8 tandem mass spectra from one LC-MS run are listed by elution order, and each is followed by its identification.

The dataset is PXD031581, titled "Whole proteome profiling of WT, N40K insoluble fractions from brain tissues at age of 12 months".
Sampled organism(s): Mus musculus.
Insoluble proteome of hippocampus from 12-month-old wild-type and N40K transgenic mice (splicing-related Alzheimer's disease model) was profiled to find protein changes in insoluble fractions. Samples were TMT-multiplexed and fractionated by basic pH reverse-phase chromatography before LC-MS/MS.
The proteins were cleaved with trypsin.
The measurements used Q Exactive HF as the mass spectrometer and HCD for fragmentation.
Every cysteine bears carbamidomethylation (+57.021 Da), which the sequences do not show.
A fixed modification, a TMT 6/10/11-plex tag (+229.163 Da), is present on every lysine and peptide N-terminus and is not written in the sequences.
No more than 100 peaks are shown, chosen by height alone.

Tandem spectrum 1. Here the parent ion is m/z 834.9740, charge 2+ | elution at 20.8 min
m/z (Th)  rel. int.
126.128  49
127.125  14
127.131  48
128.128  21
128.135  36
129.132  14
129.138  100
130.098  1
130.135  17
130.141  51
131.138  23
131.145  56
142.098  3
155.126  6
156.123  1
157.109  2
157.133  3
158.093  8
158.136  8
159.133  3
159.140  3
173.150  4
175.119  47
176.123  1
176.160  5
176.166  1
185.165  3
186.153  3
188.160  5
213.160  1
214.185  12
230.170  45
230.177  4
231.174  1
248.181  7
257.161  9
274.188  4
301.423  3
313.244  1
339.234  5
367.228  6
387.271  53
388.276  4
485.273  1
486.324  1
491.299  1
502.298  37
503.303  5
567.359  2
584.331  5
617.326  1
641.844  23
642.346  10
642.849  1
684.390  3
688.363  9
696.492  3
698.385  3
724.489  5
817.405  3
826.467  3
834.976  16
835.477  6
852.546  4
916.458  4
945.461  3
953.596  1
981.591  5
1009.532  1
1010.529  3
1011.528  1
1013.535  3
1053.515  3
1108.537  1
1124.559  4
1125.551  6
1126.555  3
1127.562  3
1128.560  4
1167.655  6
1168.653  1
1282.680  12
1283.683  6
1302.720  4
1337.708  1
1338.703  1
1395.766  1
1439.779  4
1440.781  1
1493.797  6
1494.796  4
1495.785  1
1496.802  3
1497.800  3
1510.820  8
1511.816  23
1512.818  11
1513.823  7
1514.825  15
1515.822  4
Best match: HKQEADDIVR [0.99]
PTMs: only the fixed ones
Matched intensity: 79%
Marked peaks: 129.138 -> reporter ion, 131.145 -> reporter ion, 387.271 -> y3, 130.141 -> reporter ion, 126.128 -> reporter ion, 127.131 -> reporter ion, 175.119 -> y1, 230.170 -> whole tag, 502.298 -> y4, 128.135 -> reporter ion, 131.138 -> reporter ion, 641.844 -> b7 2+, 128.128 -> reporter ion, 130.135 -> reporter ion, 834.976 -> precursor 2+, 129.132 -> reporter ion, 127.125 -> reporter ion, 1282.680 -> b7, 642.346 -> b7 2+ M+1, 257.161 -> y2-NH3, 688.363 -> y6, 158.093 -> y1-NH3, 1167.655 -> b6, 1283.683 -> b7 M+1, 367.228 -> b1, 835.477 -> precursor 2+ M+1, 339.234 -> a1, 981.591 -> b4, 724.489 -> b2, 503.303 -> y4 M+1, 584.331 -> b6 2+, 388.276 -> y3 M+1, 1302.720 -> y9, 852.546 -> b3, 274.188 -> y2, 696.492 -> a2, 698.385 -> b8 2+, 185.165 -> internal IV-CO, 945.461 -> y8, 817.405 -> y7, 826.467 -> precursor-NH3 2+, 157.109 -> y1-H2O, 617.326 -> y5, 1395.766 -> b8, 486.324 -> internal KQ, 176.123 -> y1 M+1, 231.174 -> whole tag M+1, 953.596 -> a4, 485.273 -> y4-NH3, 213.160 -> internal IV, 642.849 -> b7 2+ M+2, 1168.653 -> b6 M+1

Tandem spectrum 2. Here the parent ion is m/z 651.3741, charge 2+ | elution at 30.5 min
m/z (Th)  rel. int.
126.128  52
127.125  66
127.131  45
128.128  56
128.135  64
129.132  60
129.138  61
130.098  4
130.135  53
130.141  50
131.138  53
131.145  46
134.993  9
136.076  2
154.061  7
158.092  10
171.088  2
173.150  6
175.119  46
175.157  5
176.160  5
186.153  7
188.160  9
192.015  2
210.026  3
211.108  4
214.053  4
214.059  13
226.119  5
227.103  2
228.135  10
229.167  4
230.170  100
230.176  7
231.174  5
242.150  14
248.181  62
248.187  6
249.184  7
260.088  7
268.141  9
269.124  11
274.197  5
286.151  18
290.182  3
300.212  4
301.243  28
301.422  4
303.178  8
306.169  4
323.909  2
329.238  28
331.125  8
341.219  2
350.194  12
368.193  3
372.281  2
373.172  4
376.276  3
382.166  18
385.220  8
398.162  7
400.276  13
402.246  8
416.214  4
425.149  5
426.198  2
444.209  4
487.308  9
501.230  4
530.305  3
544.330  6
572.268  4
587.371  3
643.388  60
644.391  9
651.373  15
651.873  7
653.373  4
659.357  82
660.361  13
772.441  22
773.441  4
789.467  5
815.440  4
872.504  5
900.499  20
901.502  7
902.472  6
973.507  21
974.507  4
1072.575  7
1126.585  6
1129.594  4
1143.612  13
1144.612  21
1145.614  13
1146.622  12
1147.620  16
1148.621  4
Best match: VASGDLQVQR [0.99]
PTMs: only the fixed ones
Matched intensity: 76%
Marked peaks: 230.170 -> whole tag, 659.357 -> b5, 127.125 -> reporter ion, 128.135 -> reporter ion, 129.138 -> reporter ion, 643.388 -> y5, 129.132 -> reporter ion, 128.128 -> reporter ion, 131.138 -> reporter ion, 130.135 -> reporter ion, 126.128 -> reporter ion, 130.141 -> reporter ion, 131.145 -> reporter ion, 175.119 -> y1, 127.131 -> reporter ion, 301.243 -> a1, 329.238 -> b1, 772.441 -> b6, 973.507 -> y9, 900.499 -> b7, 286.151 -> y2-NH3, 651.373 -> precursor 2+, 242.150 -> internal LQ, 660.361 -> b5 M+1, 400.276 -> b2, 158.092 -> y1-NH3, 228.135 -> internal QV, 644.391 -> y5 M+1, 487.308 -> b3, 303.178 -> y2, 402.246 -> y3, 331.125 -> internal ASGD, 385.220 -> y3-NH3, 260.088 -> internal SGD, 901.502 -> b7 M+1, 651.873 -> precursor 2+ M+1, 544.330 -> b4, 902.472 -> y8, 872.504 -> a7, 231.174 -> whole tag M+1, 974.507 -> y9 M+1, 815.440 -> y7, 373.172 -> internal SGDL, 773.441 -> b6 M+1, 530.305 -> y4, 372.281 -> a2, 341.219 -> internal LQV

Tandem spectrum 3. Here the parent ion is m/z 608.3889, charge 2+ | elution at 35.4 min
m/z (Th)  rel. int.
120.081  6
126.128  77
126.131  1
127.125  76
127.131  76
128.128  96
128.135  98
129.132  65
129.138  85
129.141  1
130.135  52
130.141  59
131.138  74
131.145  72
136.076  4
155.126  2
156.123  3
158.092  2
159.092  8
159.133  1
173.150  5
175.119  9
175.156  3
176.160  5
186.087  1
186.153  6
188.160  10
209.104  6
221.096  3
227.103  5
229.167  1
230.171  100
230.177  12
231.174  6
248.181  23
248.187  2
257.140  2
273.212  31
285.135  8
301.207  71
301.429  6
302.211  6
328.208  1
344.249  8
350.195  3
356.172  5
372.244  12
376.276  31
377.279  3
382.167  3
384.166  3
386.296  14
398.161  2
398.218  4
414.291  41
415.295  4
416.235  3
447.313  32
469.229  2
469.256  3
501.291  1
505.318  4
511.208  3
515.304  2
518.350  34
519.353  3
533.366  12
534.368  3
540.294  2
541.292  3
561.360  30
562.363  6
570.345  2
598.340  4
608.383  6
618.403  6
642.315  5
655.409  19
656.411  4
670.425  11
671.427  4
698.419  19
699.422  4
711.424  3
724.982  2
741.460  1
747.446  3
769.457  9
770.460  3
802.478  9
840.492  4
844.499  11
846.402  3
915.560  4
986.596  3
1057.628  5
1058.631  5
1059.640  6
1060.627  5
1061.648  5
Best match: ALFHAAK [0.90]
PTMs: only the fixed ones
Matched intensity: 86%
Marked peaks: 230.171 -> whole tag, 128.135 -> reporter ion, 128.128 -> reporter ion, 129.138 -> reporter ion, 126.128 -> reporter ion, 127.125 -> reporter ion, 127.131 -> reporter ion, 131.138 -> reporter ion, 131.145 -> reporter ion, 301.207 -> b1, 129.132 -> reporter ion, 130.141 -> reporter ion, 130.135 -> reporter ion, 414.291 -> b2, 518.350 -> y3, 447.313 -> y2, 273.212 -> a1, 376.276 -> y1, 561.360 -> b3, 655.409 -> y4, 698.419 -> b4, 386.296 -> a2, 533.366 -> a3, 670.425 -> a4, 802.478 -> y5, 769.457 -> b5, 285.135 -> internal FH, 562.363 -> b3 M+1, 608.383 -> precursor 2+, 120.081 -> imm F, 209.104 -> internal HA, 231.174 -> whole tag M+1, 302.211 -> b1 M+1, 356.172 -> internal FHA, 656.411 -> y4 M+1, 915.560 -> y6, 699.422 -> b4 M+1, 671.427 -> a4 M+1, 840.492 -> b6, 415.295 -> b2 M+1, 398.218 -> internal LFH, 469.256 -> internal LFHA, 519.353 -> y3 M+1, 770.460 -> b5 M+1, 377.279 -> y1 M+1, 534.368 -> a3 M+1, 257.140 -> internal FH-CO, 126.131 -> reporter ion, 129.141 -> reporter ion, 741.460 -> a5, 328.208 -> y4 2+

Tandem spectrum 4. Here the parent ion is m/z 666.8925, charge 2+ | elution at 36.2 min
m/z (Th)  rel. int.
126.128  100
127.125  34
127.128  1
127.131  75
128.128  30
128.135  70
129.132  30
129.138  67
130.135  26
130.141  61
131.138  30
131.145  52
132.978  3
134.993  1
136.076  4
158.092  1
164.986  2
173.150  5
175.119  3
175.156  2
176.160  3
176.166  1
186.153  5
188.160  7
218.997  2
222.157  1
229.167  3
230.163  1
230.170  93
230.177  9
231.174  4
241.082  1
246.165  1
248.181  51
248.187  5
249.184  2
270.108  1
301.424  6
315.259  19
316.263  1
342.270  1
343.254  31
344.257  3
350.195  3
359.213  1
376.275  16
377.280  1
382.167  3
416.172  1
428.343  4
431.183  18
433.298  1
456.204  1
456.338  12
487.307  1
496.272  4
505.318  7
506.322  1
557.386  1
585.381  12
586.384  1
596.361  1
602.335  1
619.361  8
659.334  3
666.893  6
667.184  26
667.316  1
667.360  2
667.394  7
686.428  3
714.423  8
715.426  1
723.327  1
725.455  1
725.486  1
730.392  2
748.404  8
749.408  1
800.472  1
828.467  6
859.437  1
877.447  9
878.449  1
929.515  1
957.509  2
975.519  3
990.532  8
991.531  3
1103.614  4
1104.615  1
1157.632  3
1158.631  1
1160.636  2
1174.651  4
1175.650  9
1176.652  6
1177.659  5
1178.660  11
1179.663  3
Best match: LIEENEK [0.99]
PTMs: only the fixed ones
Matched intensity: 78%
Marked peaks: 126.128 -> reporter ion, 230.170 -> whole tag, 127.131 -> reporter ion, 128.135 -> reporter ion, 129.138 -> reporter ion, 130.141 -> reporter ion, 131.145 -> reporter ion, 127.125 -> reporter ion, 343.254 -> b1, 131.138 -> reporter ion, 128.128 -> reporter ion, 129.132 -> reporter ion, 130.135 -> reporter ion, 315.259 -> a1, 376.275 -> y1, 585.381 -> b3, 456.338 -> b2, 877.447 -> y5, 748.404 -> y4, 619.361 -> y3, 714.423 -> b4, 990.532 -> y6, 505.318 -> y2, 666.893 -> precursor 2+, 828.467 -> b5, 428.343 -> a2, 231.174 -> whole tag M+1, 686.428 -> a4, 991.531 -> y6 M+1, 344.257 -> b1 M+1, 730.392 -> y4-H2O, 957.509 -> b6, 878.449 -> y5 M+1, 800.472 -> a5, 929.515 -> a6, 557.386 -> a3, 602.335 -> y3-NH3, 749.408 -> y4 M+1, 377.280 -> y1 M+1, 487.307 -> y2-H2O, 316.263 -> a1 M+1, 859.437 -> y5-H2O, 127.128 -> reporter ion, 506.322 -> y2 M+1, 715.426 -> b4 M+1, 586.384 -> b3 M+1

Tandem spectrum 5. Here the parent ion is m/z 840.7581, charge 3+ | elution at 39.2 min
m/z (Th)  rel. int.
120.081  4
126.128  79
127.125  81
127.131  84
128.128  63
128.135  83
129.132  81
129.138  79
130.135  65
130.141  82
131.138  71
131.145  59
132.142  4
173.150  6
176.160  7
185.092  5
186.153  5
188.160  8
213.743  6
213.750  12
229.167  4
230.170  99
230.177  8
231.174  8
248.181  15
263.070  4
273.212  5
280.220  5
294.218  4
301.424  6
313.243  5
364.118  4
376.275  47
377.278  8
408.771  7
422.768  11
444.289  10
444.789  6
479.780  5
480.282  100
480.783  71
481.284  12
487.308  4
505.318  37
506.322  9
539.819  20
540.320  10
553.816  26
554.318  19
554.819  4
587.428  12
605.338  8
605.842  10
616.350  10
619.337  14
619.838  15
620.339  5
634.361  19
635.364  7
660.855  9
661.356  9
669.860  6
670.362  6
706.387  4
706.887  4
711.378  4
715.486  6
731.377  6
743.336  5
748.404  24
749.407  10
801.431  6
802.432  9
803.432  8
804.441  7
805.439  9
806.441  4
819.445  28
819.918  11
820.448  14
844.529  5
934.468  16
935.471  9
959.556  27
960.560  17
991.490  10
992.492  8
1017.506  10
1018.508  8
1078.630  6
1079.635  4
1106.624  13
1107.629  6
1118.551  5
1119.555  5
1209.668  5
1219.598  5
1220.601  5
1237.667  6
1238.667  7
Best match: KQEDFMTTM[Oxidation]DANEEK [0.99]
PTMs: oxidation on M9
Matched intensity: 87%
Marked peaks: 480.282 -> b4 2+, 230.170 -> whole tag, 127.131 -> reporter ion, 128.135 -> reporter ion, 130.141 -> reporter ion, 129.132 -> reporter ion, 127.125 -> reporter ion, 129.138 -> reporter ion, 126.128 -> reporter ion, 480.783 -> b4 2+ M+1, 131.138 -> reporter ion, 130.135 -> reporter ion, 128.128 -> reporter ion, 131.145 -> reporter ion, 376.275 -> y1, 505.318 -> y2, 819.445 -> y5, 959.556 -> b4, 553.816 -> b5 2+, 748.404 -> y4, 554.318 -> b5 2+ M+1, 634.361 -> y3, 960.560 -> b4 M+1, 934.468 -> y6, 619.838 -> b6 2+ M+1, 619.337 -> b6 2+, 820.448 -> y5 M+1, 1106.624 -> b5, 587.428 -> b1, 481.284 -> b4 2+ M+2, 422.768 -> b3 2+, 1017.506 -> y7-CH4SO, 616.350 -> y3-H2O, 749.407 -> y4 M+1, 661.356 -> b7-H2O 2+ M+1, 506.322 -> y2 M+1, 660.855 -> b7-H2O 2+, 935.471 -> y6 M+1, 231.174 -> whole tag M+1, 1018.508 -> y7-CH4SO M+1, 377.278 -> y1 M+1, 1238.667 -> b6 M+1, 635.364 -> y3 M+1, 1237.667 -> b6, 669.860 -> b7 2+, 670.362 -> b7 2+ M+1, 715.486 -> b2, 1078.630 -> a5, 1107.629 -> b5 M+1, 801.431 -> y5-H2O, 731.377 -> y4-NH3, 1118.551 -> y8-CH4SO, 844.529 -> b3, 1119.555 -> y8-CH4SO M+1, 1219.598 -> y9-CH4SO, 1220.601 -> y9-CH4SO M+1, 620.339 -> b6 2+ M+2, 1209.668 -> a6, 487.308 -> y2-H2O, 120.081 -> imm F, 263.070 -> internal M[Oxidation]D, 1079.635 -> a5 M+1, 711.378 -> b8-H2O 2+, 294.218 -> b1 2+, 132.142 -> reporter ion M+1, 364.118 -> internal TM[Oxidation]D, 554.819 -> b5 2+ M+2

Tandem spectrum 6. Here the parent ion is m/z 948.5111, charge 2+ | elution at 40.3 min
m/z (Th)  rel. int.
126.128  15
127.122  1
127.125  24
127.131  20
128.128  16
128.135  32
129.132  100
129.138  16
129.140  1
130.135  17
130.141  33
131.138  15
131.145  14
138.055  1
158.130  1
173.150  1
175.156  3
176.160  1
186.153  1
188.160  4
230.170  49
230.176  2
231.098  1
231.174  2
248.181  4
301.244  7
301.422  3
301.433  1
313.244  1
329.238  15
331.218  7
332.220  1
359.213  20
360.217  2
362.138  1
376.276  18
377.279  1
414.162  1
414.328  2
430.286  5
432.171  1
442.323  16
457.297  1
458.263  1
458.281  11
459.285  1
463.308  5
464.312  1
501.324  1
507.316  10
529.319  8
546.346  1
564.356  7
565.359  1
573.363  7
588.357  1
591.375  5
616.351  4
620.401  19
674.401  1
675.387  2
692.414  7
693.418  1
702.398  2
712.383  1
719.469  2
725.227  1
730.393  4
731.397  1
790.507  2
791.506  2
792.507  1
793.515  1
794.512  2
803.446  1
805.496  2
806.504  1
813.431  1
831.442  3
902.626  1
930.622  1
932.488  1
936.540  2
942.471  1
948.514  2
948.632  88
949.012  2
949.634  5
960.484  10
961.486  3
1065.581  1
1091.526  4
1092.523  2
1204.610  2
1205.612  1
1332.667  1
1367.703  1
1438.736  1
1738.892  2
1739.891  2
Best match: EVASNTEMIQTSK [0.99]
PTMs: only the fixed ones
Matched intensity: 70%
Marked peaks: 129.132 -> reporter ion, 230.170 -> whole tag, 130.141 -> reporter ion, 128.135 -> reporter ion, 127.125 -> reporter ion, 359.213 -> b1, 127.131 -> reporter ion, 376.276 -> y1, 130.135 -> reporter ion, 128.128 -> reporter ion, 129.138 -> reporter ion, 126.128 -> reporter ion, 131.138 -> reporter ion, 131.145 -> reporter ion, 458.281 -> b2, 960.484 -> b7, 529.319 -> b3, 331.218 -> a1, 564.356 -> y3, 692.414 -> y4, 463.308 -> y2, 430.286 -> a2, 1091.526 -> b8, 730.393 -> b5, 616.351 -> b4, 831.442 -> b6, 961.486 -> b7 M+1, 805.496 -> y5, 1092.523 -> b8 M+1, 936.540 -> y6, 675.387 -> y4-NH3, 1204.610 -> b9, 948.514 -> precursor 2+, 702.398 -> a5, 360.217 -> b1 M+1, 231.174 -> whole tag M+1, 949.012 -> precursor 2+ M+1, 501.324 -> a3, 693.418 -> y4 M+1, 803.446 -> a6, 942.471 -> b7-H2O, 588.357 -> a4, 674.401 -> y4-H2O, 932.488 -> a7, 1065.581 -> y7, 565.359 -> y3 M+1, 1438.736 -> y11, 731.397 -> b5 M+1, 377.279 -> y1 M+1, 464.312 -> y2 M+1, 432.171 -> internal SNTE, 459.285 -> b2 M+1, 231.098 -> internal TE, 362.138 -> internal TEM, 127.122 -> reporter ion, 1367.703 -> y10, 806.504 -> y5 M+1, 1332.667 -> b10, 332.220 -> a1 M+1, 1205.612 -> b9 M+1, 813.431 -> b6-H2O, 546.346 -> y3-H2O, 129.140 -> reporter ion, 712.383 -> b5-H2O

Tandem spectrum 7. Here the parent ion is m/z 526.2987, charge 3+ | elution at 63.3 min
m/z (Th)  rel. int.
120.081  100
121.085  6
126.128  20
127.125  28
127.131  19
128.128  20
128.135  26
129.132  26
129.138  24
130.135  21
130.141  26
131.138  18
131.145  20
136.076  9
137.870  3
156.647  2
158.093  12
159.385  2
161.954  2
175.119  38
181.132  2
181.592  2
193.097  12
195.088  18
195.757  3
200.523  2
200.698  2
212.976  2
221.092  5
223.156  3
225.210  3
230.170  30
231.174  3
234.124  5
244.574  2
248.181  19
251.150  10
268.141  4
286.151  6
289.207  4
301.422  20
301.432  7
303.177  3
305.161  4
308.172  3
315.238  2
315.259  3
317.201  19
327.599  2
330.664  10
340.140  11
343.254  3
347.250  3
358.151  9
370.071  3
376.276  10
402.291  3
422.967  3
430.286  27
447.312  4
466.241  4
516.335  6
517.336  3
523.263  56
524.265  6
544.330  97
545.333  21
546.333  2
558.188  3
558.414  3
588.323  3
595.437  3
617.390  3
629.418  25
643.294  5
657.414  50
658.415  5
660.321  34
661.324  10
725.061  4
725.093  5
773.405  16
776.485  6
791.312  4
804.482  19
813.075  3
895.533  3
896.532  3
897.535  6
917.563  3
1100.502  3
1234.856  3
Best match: SINLFLHGYQR [0.99]
PTMs: only the fixed ones
Matched intensity: 84%
Marked peaks: 120.081 -> imm F, 544.330 -> b3, 523.263 -> y4, 657.414 -> b4, 175.119 -> y1, 660.321 -> y5, 230.170 -> whole tag, 127.125 -> reporter ion, 430.286 -> b2, 129.132 -> reporter ion, 128.135 -> reporter ion, 130.141 -> reporter ion, 629.418 -> a4, 129.138 -> reporter ion, 545.333 -> b3 M+1, 130.135 -> reporter ion, 126.128 -> reporter ion, 128.128 -> reporter ion, 131.145 -> reporter ion, 127.131 -> reporter ion, 804.482 -> b5, 317.201 -> b1, 131.138 -> reporter ion, 195.088 -> internal HG, 773.405 -> y6, 193.097 -> internal GY-CO, 158.093 -> y1-NH3, 661.324 -> y5 M+1, 330.664 -> y5 2+, 251.150 -> internal LH, 136.076 -> imm Y, 358.151 -> internal HGY, 121.085 -> imm F M+1, 524.265 -> y4 M+1, 286.151 -> y2-NH3, 776.485 -> a5, 516.335 -> a3, 643.294 -> y5-NH3, 658.415 -> b4 M+1, 221.092 -> internal GY, 289.207 -> a1, 466.241 -> y3, 303.177 -> y2, 308.172 -> internal LHG, 223.156 -> internal LH-CO, 917.563 -> b6, 402.291 -> a2, 231.174 -> whole tag M+1, 517.336 -> a3 M+1, 546.333 -> b3 M+2

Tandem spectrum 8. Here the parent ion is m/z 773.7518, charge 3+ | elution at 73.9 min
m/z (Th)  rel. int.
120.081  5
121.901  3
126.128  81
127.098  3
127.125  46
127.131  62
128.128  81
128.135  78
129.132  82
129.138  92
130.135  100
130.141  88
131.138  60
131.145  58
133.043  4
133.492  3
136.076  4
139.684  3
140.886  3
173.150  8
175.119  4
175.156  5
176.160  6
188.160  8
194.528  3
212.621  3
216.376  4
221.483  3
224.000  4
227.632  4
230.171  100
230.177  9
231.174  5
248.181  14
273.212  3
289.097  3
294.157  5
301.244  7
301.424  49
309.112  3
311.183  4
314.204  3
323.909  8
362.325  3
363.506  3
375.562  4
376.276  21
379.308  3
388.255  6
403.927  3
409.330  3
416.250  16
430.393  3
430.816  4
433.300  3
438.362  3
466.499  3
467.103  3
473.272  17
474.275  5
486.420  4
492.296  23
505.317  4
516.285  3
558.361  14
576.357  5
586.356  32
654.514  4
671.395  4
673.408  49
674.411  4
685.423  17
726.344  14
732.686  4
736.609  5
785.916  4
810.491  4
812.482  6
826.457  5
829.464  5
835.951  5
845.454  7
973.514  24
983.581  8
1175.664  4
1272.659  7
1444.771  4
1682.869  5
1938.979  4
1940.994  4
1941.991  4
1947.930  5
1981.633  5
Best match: WGLVCAGLADM[Oxidation]ARPAEK [0.99]
PTMs: oxidation on M11
Matched intensity: 78%
Marked peaks: 230.171 -> whole tag, 130.135 -> reporter ion, 129.138 -> reporter ion, 130.141 -> reporter ion, 129.132 -> reporter ion, 128.128 -> reporter ion, 126.128 -> reporter ion, 128.135 -> reporter ion, 127.131 -> reporter ion, 131.138 -> reporter ion, 131.145 -> reporter ion, 673.408 -> y4, 127.125 -> reporter ion, 586.356 -> b3, 973.514 -> b7, 376.276 -> y1, 685.423 -> b4, 473.272 -> b2, 416.250 -> b1, 558.361 -> a3, 983.581 -> y7-CH4SO, 1272.659 -> b10, 845.454 -> b5, 388.255 -> a1, 812.482 -> y5-NH3, 474.275 -> b2 M+1, 576.357 -> y3, 231.174 -> whole tag M+1, 674.411 -> y4 M+1, 133.043 -> imm C(cam), 505.317 -> y2, 289.097 -> internal CAG